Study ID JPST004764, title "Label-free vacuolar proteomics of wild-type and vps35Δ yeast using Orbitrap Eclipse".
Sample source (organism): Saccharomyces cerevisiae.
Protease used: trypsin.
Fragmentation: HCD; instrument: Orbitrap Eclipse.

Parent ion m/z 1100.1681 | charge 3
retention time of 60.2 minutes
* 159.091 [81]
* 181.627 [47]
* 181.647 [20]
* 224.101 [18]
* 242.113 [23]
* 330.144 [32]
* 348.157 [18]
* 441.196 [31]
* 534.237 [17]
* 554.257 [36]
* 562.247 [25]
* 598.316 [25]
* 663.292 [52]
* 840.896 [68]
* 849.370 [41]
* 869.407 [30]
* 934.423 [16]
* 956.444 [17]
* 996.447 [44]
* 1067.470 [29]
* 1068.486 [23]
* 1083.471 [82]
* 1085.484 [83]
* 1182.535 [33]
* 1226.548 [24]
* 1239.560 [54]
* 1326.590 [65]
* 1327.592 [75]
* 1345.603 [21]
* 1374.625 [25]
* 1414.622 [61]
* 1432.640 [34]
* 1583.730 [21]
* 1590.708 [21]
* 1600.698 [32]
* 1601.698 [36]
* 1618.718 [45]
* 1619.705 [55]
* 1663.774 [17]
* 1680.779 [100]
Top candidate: LSSEHPFASEPYSWPGSLSGVSFWTNGDEK
Match probability: 99%
Modifications: none | Chemical formula: C150H208N36O49 | Calculated monoisotopic mass: 3297.4891 Da | Precursor mass error: -2.0 ppm | Share of listed intensity explained: 83% | Bond coverage: 16 of 29 | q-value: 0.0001 | Source protein: Dolichyl-phosphate-mannose--protein mannosyltransferase 4 (PMT4, P46971) | Species: Saccharomyces cerevisiae | Measured neutral mass: 3297.482 Da | Stretches of unproven order: L1-H5, P6-A8, G16-L18, G20-V21, N26-K30
Assignments:
- y16, 1680.779
- b10, 1085.484
- y9, 1083.471
- immonium W, 159.091
- b12-H2O, 1327.592
- y16++, 840.896
- y12, 1326.590
- b13-H2O, 1414.622
- y11, 1239.560
- y6, 663.292
- b14, 1618.718
- y8, 996.447
- y7, 849.370
- b5, 554.257
- b14-H2O isotope, 1601.698
- b13, 1432.640
- b11, 1182.535
- b14-H2O, 1600.698
- int(PYS-H2O), 330.144
- b8, 869.407
- b10-H2O, 1067.470
- y5, 562.247
- int(PGS), 242.113
- y15, 1583.730
- b12, 1345.603
- a14, 1590.708
- int(PYS), 348.157
- int(PGS-H2O), 224.101
- b9, 956.444
- b10-H2O++, 534.237
- y16-NH3, 1663.774